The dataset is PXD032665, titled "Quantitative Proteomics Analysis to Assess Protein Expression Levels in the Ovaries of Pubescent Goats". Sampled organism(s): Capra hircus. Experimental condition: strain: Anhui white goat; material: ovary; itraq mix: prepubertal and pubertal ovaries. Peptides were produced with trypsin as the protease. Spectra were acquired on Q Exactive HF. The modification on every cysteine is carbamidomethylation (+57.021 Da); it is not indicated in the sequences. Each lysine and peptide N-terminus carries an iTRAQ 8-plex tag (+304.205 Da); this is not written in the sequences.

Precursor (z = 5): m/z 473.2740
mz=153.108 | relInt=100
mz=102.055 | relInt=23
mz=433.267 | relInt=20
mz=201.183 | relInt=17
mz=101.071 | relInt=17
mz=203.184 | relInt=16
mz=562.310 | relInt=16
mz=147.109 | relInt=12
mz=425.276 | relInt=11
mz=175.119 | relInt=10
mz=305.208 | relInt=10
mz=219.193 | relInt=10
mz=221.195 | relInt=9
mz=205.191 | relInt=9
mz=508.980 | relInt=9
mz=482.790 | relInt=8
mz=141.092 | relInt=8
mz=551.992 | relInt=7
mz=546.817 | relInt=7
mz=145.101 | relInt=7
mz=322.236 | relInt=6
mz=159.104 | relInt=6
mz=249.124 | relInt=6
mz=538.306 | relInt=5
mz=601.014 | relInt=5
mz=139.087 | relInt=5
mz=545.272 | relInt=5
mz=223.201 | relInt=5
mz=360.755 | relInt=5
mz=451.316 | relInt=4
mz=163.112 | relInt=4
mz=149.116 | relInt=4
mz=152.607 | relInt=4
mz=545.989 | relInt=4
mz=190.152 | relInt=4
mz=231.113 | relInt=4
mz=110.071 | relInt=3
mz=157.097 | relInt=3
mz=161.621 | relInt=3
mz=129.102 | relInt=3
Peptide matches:
* QEFEKQDELKR (99%)
Molecular formula: C83[13C]21H172N27[15N]3O31
Calculated monoisotopic mass: 2361.3420 Da
Error: -3.6 ppm
Matched intensity: 35%
Bonds covered: 9 of 10
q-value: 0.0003
Precursor neutral mass: 2361.334 Da
Order not shown by the fragments: L9-K10
Peak assignments: 101.071 is immonium Q, 102.055 is immonium E, 175.119 is y1, 360.755 is y3(2+), 425.276 is y4(2+), 433.267 is b1, 482.790 is y5(2+), 508.980 is y7(3+), 538.306 is y6-17(2+), 546.817 is y6(2+), 551.992 is y8(3+), 562.310 is b2, 601.014 is y9(3+)